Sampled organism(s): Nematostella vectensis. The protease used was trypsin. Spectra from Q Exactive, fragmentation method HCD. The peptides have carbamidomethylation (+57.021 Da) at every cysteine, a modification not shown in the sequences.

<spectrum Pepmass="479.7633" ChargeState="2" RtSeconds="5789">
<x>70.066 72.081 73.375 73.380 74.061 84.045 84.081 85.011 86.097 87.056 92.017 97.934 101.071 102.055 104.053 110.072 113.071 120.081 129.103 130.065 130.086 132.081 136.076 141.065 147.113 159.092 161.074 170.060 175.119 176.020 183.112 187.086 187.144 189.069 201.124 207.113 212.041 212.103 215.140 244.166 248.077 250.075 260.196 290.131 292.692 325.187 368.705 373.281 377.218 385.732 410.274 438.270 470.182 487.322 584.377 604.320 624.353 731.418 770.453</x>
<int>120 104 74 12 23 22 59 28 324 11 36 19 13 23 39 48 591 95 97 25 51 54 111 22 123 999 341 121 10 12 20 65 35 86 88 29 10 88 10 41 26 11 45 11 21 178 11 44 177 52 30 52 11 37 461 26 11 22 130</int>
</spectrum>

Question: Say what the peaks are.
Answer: 147.113: y1 +K | 260.196: y2 +L | 373.281: y3 +L | 487.322: y4 +N | 244.166: y4(2+) | 584.377: y5 +P | 292.692: y5(2+) | 770.453: y6 +W | 385.732: y6(2+) | 189.069: b2 +GM | 129.103: y1-H2O | 130.086: y1-NH3 | 377.218: y6-NH3(2+) | 161.074: a2 | 212.103: int(PN) | 325.187: int(PNL) | 438.270: int(PNLL) | 70.066: P immonium | 84.081: K-NH3 immonium | 86.097: L/I immonium | 87.056: N immonium | 104.053: M immonium | 159.092: W immonium

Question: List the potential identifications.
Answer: GMWPNLLK, probable